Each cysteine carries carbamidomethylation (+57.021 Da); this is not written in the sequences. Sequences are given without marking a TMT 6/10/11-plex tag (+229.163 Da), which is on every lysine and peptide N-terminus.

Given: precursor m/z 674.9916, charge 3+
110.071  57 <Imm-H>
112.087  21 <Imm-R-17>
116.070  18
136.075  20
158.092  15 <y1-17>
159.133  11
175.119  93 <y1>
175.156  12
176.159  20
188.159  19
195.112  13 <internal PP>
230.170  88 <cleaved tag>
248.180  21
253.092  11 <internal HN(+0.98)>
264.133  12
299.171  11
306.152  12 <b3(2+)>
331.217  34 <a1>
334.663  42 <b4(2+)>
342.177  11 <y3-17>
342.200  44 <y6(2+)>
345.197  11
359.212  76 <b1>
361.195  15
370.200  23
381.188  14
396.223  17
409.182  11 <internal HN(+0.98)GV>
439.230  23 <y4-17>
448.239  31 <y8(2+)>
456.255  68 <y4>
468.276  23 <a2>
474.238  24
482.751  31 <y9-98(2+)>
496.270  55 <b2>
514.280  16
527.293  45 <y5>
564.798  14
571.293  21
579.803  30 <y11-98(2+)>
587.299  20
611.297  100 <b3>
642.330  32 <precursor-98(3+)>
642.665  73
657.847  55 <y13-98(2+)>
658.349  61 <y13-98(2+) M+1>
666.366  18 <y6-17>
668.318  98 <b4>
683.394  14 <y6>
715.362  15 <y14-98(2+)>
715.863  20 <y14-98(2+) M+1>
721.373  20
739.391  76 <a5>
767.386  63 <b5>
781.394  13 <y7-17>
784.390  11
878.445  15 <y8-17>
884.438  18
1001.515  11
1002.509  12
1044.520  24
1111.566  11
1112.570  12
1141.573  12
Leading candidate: EHN(+0.98)GVPPS(+79.97)PDRAPPSR [0.90]
Elemental formula: C80[13C]4H133N25[15N]O30P
Bonds covered: 10 of 15
Order not fixed by the main ion series: P6-S8, P9-D10, P13-S15

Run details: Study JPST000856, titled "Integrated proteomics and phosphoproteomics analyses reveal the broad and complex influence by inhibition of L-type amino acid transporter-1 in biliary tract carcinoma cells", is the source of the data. The sample was taken from Homo sapiens. Conditions of this sample: strain: KKU-213; material: biliary tract cancer cells; extract: IMAC phosphopeptide enrichment. Cleaved with trypsin. Mass spectrometer: Q Exactive.